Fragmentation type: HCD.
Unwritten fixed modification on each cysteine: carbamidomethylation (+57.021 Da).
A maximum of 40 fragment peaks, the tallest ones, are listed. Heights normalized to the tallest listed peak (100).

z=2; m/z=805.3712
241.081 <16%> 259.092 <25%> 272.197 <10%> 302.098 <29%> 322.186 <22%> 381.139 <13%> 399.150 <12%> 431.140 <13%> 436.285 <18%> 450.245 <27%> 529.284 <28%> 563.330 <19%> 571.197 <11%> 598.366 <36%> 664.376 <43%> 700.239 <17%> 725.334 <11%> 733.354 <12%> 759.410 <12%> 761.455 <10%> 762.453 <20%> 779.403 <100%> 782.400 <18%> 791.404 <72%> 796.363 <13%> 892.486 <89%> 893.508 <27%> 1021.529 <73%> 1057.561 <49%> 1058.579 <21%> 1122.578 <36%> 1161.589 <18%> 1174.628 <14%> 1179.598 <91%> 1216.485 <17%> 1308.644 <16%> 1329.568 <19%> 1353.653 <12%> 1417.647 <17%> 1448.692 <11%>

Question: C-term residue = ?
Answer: R, that is, arginine.

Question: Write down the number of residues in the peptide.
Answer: Residues: 14.

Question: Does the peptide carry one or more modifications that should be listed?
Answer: No, nothing to report.

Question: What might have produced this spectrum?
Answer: GDEEGTEIDTLQFR, probability 99%

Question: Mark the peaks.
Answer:
| m/z | ion |
|---|---|
| 779.403 | y6 |
| 1179.598 | y10 |
| 892.486 | y7 |
| 1021.529 | y8 |
| 664.376 | y5 |
| 1122.578 | y9 |
| 302.098 | b3 |
| 450.245 | y3 |
| 259.092 | internal EE |
| 322.186 | y2 |
| 563.330 | y4 |
| 1161.589 | y10-H2O |
| 700.239 | b7-H2O |
| 241.081 | internal EE-H2O |
| 1308.644 | y11 |
| 431.140 | b4 |
| 796.363 | precursor-H2O²⁺ |
| 571.197 | b6-H2O |

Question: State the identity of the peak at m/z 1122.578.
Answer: For m/z 1122.578, the assignment is y9: the last 9 residues (TEIDTLQFR), charge 1+.